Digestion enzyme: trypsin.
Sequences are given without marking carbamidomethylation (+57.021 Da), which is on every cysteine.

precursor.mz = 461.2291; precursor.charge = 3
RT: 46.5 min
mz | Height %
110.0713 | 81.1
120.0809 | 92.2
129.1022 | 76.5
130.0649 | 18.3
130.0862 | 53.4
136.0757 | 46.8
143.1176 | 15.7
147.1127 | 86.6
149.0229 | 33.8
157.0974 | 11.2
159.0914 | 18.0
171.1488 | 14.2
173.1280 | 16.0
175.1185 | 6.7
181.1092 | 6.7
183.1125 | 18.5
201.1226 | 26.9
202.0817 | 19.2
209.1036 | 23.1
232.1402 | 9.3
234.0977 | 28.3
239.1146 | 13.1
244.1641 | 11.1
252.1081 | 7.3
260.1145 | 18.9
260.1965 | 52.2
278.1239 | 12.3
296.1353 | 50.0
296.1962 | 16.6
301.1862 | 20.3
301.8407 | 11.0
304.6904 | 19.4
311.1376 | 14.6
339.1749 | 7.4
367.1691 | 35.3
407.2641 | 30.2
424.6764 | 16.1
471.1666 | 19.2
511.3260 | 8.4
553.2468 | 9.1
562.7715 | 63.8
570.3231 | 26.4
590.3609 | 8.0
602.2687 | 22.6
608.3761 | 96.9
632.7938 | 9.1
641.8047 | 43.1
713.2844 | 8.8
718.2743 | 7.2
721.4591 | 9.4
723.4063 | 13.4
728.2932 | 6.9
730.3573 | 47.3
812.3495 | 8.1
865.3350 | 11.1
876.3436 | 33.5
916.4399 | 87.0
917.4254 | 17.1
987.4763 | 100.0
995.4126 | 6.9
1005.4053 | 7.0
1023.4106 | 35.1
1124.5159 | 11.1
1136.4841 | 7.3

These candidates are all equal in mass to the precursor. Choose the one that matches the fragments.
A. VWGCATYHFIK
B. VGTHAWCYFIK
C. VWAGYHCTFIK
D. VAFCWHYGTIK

Candidate B.

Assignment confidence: 99%
Annotation:
imm. H	110.0713
imm. F	120.0809
a2	129.1022
y1-17	130.0862
imm. Y	136.0757
y1	147.1127
b2	157.0974
imm. W	159.0914
internal HA-28	181.1092
internal HA	209.1036
internal TH	239.1146
y2	260.1965
internal GTH-18	278.1239
internal GTH	296.1353
internal YF	311.1376
internal GTHA	367.1691
y3	407.2641
internal CYF	471.1666
y8(2+)	562.7715
y4	570.3231
y10-18(2+)	632.7938
y10(2+)	641.8047
y5	730.3573
b7	812.3495
y6	916.4399
y7	987.4763
Probable second peptide in the scan: VTIPPLPGK (2+), giving b2 201.1226, y3 301.1862, y5 511.3260, y6 608.3761, y7 721.4591